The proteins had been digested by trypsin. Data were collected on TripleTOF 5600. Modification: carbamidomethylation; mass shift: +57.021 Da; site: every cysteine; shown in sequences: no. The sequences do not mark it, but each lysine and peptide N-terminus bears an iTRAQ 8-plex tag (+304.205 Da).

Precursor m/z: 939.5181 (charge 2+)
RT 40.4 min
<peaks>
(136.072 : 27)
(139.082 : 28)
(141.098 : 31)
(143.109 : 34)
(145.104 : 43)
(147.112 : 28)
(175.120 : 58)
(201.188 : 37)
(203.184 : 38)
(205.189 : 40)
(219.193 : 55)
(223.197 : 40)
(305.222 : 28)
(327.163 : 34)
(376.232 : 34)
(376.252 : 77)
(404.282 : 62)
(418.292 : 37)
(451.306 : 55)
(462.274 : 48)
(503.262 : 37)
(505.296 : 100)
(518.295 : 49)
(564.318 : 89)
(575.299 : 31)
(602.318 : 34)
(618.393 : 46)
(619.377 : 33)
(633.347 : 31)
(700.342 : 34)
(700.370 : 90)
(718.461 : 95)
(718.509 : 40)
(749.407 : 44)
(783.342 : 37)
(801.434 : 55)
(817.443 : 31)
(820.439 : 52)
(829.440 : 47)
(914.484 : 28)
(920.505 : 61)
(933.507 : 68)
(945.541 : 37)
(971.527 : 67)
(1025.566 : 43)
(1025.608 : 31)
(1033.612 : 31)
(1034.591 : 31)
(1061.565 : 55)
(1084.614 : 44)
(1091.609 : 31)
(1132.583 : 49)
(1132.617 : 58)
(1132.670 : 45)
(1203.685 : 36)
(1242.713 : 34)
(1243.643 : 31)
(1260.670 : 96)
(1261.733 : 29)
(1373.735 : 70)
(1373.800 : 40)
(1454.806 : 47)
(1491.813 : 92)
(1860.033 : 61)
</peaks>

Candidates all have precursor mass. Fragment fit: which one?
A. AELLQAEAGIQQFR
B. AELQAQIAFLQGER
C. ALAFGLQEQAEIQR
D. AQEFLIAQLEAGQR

Choice B, AELQAQIAFLQGER. b and y ions matched to peaks: 5 for A, 12 for B, 2 for C and 4 for D.

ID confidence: 99%
Interpreted peaks:
505.296 b2
1260.670 y11
376.252 b1
1373.735 y12
933.507 y8
175.120 y1
1132.617 y10
1061.565 y9
820.439 y7
749.407 y6
945.541 b6
602.318 y5
1243.643 y11-NH3